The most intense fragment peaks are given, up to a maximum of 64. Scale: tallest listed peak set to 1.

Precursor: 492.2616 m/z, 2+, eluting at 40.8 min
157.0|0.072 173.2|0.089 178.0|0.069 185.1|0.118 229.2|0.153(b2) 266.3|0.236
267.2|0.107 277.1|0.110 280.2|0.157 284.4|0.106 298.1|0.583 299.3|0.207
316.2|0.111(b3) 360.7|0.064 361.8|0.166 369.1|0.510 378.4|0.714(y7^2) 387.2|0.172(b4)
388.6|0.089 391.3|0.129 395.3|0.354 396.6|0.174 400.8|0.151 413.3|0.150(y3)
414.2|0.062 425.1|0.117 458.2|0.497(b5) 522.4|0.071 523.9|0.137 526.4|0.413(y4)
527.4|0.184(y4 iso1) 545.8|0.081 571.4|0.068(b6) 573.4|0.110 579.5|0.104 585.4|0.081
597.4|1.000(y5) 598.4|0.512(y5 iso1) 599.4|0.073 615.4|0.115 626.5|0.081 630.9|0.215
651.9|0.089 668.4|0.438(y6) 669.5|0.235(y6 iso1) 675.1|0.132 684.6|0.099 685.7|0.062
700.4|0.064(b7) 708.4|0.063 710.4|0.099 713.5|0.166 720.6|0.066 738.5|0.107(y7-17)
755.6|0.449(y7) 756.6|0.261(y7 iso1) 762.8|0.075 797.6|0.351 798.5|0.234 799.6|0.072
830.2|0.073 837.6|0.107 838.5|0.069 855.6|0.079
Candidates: {"[+27.9949]-SISAALEHK": "85%"}
Mods: formylation on the N-terminus; Monoisotopic mass: 982.5084 Da; Error: +0.3 ppm; Bond coverage: 6 of 8; Source protein: Apolipoprotein B-100 (APOB, P04114); Organism: Homo sapiens; Neutral mass: 982.509 Da

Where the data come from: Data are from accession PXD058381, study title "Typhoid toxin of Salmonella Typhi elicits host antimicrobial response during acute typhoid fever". Sample: Homo sapiens. Recorded for this sample: material: blood plasma, immunodepleted of 14 abundant proteins. Digestion of the proteins employed trypsin. Data were collected with CID fragmentation on LTQ Orbitrap Elite. The fragment scans are low resolution (about ±0.5 m/z).